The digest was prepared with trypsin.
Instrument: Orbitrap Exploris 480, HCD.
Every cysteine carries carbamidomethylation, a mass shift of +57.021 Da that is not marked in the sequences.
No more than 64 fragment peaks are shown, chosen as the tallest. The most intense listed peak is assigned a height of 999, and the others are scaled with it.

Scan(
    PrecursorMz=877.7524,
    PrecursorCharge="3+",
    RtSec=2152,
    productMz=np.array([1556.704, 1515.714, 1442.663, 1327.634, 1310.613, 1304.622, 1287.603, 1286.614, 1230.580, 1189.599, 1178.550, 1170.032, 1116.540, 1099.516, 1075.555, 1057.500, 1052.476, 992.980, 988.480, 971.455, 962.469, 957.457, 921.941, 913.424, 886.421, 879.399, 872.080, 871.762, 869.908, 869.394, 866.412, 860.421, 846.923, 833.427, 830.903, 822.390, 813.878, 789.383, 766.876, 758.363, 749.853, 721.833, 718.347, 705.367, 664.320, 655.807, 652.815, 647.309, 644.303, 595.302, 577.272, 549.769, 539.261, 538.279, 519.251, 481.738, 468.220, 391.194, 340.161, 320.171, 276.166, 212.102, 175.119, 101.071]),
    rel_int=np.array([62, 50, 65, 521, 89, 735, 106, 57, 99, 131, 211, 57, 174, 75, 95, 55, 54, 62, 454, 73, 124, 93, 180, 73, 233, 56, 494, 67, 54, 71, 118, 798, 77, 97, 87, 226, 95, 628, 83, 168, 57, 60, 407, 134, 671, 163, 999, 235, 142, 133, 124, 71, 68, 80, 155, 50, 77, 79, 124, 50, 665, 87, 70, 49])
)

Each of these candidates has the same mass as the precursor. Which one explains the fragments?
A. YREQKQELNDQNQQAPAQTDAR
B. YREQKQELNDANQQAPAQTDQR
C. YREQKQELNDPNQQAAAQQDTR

C, that is, YREQKQELNDPNQQAAAQQDTR. Tally of matched b and y ions: 19 for A, 24 for B and 36 for C.

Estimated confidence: confident
Marked peaks: immonium Q at 101.07; y1 at 175.12; internal-PN at 212.10; y2 at 276.17; b2 at 320.17; internal-PNQ at 340.16; y3 at 391.19; internal-PNQQ at 468.22; b7++ at 481.74; y4 at 519.25; b8++ at 538.28; y10-H2O++ at 549.77; b4 at 577.27; b9++ at 595.30; b10-NH3++ at 644.30; y5 at 647.31; b10++ at 652.82; y12-NH3++ at 655.81; y12++ at 664.32; b5 at 705.37; y6 at 718.35; y13++ at 721.83; b12-NH3++ at 749.85; b12++ at 758.36; y7 at 789.38; b13-NH3++ at 813.88; b13++ at 822.39; b6 at 833.43; y8 at 860.42; p-NH3+++ at 872.08; b14++ at 886.42; b15-NH3++ at 913.42; b15++ at 921.94; b16++ at 957.46; b7 at 962.47; y9-NH3 at 971.46; y9 at 988.48; b17++ at 992.98; b8 at 1075.56; y10-NH3 at 1099.52; y10 at 1116.54; b20-NH3++ at 1170.03; b20++ at 1178.55; b9 at 1189.60; y11 at 1230.58; b10-H2O at 1286.61; b10-NH3 at 1287.60; b10 at 1304.62; y12-NH3 at 1310.61; y12 at 1327.63; y13 at 1442.66; b12 at 1515.71; y14 at 1556.70